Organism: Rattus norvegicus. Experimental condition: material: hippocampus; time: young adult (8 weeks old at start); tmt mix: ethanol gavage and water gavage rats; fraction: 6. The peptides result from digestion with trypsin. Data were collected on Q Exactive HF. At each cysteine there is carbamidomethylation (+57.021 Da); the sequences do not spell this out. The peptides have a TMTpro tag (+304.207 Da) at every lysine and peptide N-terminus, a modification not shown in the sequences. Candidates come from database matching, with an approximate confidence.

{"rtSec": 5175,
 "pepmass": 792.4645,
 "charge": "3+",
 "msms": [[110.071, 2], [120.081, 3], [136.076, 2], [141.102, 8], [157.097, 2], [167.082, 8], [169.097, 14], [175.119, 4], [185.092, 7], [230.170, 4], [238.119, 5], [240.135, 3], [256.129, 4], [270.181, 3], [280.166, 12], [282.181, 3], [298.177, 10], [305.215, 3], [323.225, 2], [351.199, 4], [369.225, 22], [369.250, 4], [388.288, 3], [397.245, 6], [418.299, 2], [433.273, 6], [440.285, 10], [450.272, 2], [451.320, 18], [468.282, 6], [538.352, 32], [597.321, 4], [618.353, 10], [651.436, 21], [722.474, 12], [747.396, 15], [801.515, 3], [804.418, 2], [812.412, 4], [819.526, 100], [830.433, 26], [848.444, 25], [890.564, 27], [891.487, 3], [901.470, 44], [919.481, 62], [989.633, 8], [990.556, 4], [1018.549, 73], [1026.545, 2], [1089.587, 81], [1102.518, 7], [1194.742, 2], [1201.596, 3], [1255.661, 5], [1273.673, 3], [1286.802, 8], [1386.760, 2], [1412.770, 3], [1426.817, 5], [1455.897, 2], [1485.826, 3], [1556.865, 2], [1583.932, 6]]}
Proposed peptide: QGQETAVAPSLVAPALSK
Posterior probability: 99%
Also possible: none
Modified residues: only the fixed ones; Molecular formula: C93[13C]14H181N23[15N]4O32; Calculated monoisotopic mass: 2374.3717 Da; Bonds covered: 15 of 17; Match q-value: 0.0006; Taxon: Rattus norvegicus; Precursor neutral mass: 2374.372 Da
Marked peaks: 819.526 (y5), 1089.587 (b8), 1018.549 (b7), 919.481 (b6), 901.470 (b6-H2O), 538.352 (y2), 890.564 (y6), 830.433 (b5-H2O), 848.444 (b5), 651.436 (y3), 451.320 (y1), 747.396 (b4), 169.097 (internal AP), 280.166 (internal PSL-H2O), 722.474 (y4), 618.353 (b3), 298.177 (internal PSL), 989.633 (y7), 141.102 (internal AP-CO), 167.082 (internal PS-H2O), 1286.802 (y10), 185.092 (internal PS), 433.273 (b1), 397.245 (internal PSLV), 468.282 (internal PSLVA), 238.119 (internal APS-H2O), 1255.661 (b10-H2O), 256.129 (internal APS), 990.556 (a7), 305.215 (cleaved tag), 891.487 (a6), 1273.673 (b10), 282.181 (internal PAL), 801.515 (y5-H2O), 240.135 (internal APA), 1485.826 (b12), 1386.760 (b11), 157.097 (internal PS-CO), 1556.865 (b13)